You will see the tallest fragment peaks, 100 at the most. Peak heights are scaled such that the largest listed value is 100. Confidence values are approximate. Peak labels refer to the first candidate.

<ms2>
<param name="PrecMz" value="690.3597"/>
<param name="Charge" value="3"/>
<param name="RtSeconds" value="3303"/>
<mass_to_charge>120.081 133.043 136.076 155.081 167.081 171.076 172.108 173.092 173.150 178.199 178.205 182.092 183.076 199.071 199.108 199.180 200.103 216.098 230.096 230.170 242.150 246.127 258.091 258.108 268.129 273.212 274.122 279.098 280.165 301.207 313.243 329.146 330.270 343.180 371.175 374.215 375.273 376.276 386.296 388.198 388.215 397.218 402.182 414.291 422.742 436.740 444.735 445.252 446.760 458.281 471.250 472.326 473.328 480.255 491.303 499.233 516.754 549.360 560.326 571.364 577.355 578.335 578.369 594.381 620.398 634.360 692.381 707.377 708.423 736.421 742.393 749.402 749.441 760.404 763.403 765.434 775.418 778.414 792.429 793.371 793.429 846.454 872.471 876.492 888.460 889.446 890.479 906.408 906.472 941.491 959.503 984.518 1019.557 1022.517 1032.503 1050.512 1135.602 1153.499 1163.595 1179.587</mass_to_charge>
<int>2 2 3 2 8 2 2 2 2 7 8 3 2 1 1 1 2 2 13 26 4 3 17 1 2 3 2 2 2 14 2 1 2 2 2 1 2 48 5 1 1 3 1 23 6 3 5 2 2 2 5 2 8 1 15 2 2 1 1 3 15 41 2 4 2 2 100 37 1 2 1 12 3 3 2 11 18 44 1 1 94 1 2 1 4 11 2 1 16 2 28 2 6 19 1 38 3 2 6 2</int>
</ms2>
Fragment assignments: 133.04 [imm(C(cam))]; 136.08 [imm(Y)]; 172.11 [QA-CO internal]; 199.11 [TP internal]; 200.10 [QA internal]; 230.10 [PC(cam)-CO internal]; 230.17 [intact tag]; 242.15 [IQ internal]; 246.13 [C(cam)I-CO internal]; 258.09 [PC(cam) internal]; 273.21 [a1]; 274.12 [C(cam)I internal]; 279.10 [YD internal]; 301.21 [b1]; 329.15 [QAE internal]; 371.18 [PC(cam)I internal]; 376.28 [y1]; 386.30 [a2]; 402.18 [C(cam)IQ internal]; 414.29 [b2]; 444.74 [y6-H2O 2+]; 491.30 [y2]; 499.23 [PC(cam)IQ internal]; 549.36 [a3]; 560.33 [y3-H2O]; 577.36 [b3]; 578.34 [y3]; 692.38 [b4]; 707.38 [y4]; 760.40 [y5-H2O]; 765.43 [a5]; 775.42 [b5-H2O]; 778.41 [y5]; 793.43 [b5]; 872.47 [b6-H2O]; 888.46 [y6-H2O]; 889.45 [y6-NH3]; 890.48 [b6]; 906.47 [y6]; 1019.56 [y7]; 1022.52 [a7]; 1032.50 [b7-H2O]; 1050.51 [b7]; 1135.60 [a8]; 1163.60 [b8]; 1179.59 [y8]
Suggested sequence: (tmt)-AIYDTPC(cam)IQAESDK(tmt)
How sure: very high
PTMs: a TMT 6/10/11-plex tag on the N-terminus, carbamidomethylation on C7 and a TMT 6/10/11-plex tag on K14; Formula: C84[13C]8H147N19[15N]2O30S; Theoretical neutral mass: 2068.0553 Da; Error: +1.0 ppm; Bonds covered: 13 of 13; Stretches of unproven order: none

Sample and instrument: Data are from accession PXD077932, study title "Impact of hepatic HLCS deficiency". Biological source: Mus musculus. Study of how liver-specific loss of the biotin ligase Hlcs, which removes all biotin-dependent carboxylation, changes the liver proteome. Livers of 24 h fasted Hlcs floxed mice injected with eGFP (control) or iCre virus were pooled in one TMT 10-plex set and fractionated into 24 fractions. Sample conditions: run type: fraction series; material: liver; genotype: Hlcs floxed; time: 24 h fasted; tmt mix: eGFP-injected control and iCre-injected Hlcs liver knockout; fraction: 15. Digestion of the proteins employed trypsin. Tandem mass spectra were obtained on Orbitrap Fusion Lumos by means of HCD fragmentation.